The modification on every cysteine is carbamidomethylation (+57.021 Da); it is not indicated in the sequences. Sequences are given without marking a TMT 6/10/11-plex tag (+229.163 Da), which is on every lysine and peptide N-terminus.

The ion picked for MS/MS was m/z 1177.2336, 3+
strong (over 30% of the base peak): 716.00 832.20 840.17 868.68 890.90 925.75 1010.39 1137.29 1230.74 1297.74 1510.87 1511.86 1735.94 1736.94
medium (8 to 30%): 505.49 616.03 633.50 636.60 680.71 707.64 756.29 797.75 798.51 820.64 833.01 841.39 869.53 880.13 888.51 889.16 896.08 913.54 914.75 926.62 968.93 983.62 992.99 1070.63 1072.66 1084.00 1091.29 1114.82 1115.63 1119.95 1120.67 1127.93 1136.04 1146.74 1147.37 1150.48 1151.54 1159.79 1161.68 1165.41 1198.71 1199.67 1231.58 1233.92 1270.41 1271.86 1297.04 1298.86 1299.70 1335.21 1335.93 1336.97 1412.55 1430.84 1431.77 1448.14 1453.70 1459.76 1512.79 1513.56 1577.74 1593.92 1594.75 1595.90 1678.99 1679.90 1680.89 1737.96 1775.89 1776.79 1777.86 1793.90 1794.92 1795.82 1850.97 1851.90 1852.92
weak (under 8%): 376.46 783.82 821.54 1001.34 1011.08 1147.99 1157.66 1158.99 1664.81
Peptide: N[Deamidated]SMHVDMADEAYSIGPAPSQQSYLAMEK
Conf.: 0.65
Neutral mass: 3528.679 Da
Assigned peaks: [(376.46, "y1"), (505.49, "y2"), (820.64, "y5"), (840.17, "y13^2"), (868.68, "y14^2"), (889.16, "b14-H2O^2"), (968.93, "y16^2"), (983.62, "y6"), (1001.34, "b17-H2O^2"), (1010.39, "b17^2"), (1070.63, "y7"), (1150.48, "y19^2"), (1157.66, "b20-H2O^2"), (1198.71, "y8"), (1199.67, "y8 iso1"), (1230.74, "b21^2"), (1412.55, "b24^2"), (1510.87, "y11"), (1511.86, "y11 iso1"), (1577.74, "b27^2 or b12-NH3"), (1664.81, "b13-NH3"), (1678.99, "y13"), (1679.90, "y13 iso1"), (1735.94, "y14"), (1736.94, "y14 iso1")]

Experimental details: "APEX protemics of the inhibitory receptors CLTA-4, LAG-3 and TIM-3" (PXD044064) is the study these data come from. Origin (species): Mus musculus. Recorded for this sample: strain: CL4 TCR transgenic BALB/c; material: CD8+ cytotoxic T cells; medium: IL-2 medium; extract: streptavidin pull-down of APEX2 biotinylated proteins. Peptides were generated by digestion with trypsin. Acquisition details: instrument Orbitrap Fusion, fragmentation CID. Fragment masses are of low resolution, good to about 0.5 m/z.